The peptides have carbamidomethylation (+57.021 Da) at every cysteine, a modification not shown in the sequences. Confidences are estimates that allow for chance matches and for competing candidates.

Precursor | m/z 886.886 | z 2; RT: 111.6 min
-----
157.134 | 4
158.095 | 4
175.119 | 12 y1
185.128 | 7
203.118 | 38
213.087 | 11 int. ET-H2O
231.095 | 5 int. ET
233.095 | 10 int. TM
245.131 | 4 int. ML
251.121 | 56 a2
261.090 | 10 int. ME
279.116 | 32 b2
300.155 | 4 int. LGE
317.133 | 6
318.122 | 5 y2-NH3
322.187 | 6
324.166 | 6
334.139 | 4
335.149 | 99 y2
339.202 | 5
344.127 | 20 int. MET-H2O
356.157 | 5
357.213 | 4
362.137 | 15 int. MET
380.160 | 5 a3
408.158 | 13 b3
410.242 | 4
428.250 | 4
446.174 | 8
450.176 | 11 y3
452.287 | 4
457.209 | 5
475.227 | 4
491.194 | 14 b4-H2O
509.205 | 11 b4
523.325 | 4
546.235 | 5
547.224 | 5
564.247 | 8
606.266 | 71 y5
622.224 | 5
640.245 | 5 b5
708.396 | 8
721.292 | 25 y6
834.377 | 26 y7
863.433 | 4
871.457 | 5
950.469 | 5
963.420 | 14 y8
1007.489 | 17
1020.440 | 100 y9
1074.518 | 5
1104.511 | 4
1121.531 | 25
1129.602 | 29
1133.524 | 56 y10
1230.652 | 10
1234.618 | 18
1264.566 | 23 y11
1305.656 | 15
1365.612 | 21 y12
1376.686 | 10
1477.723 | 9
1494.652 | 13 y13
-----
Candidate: FMETMLGEIDGVDCR
Confidence: 99%
Mods: only the fixed ones; Theoretical neutral mass: 1771.7579 Da; Backbone bonds with an ion: 12 of 14; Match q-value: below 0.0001; Source protein: aminomethyltransferase (gcvT, Q5LLH0); Residues: 168-182; Species: Ruegeria pomeroyi

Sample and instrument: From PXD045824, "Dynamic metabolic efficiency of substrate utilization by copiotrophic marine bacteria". Species in the dataset: Alteromonas macleodii and Ruegeria pomeroyi DSS-3. Sample details: strain: DSS-3; material: cells; medium: acetate. Digestion enzyme: trypsin. Recorded on Orbitrap Fusion.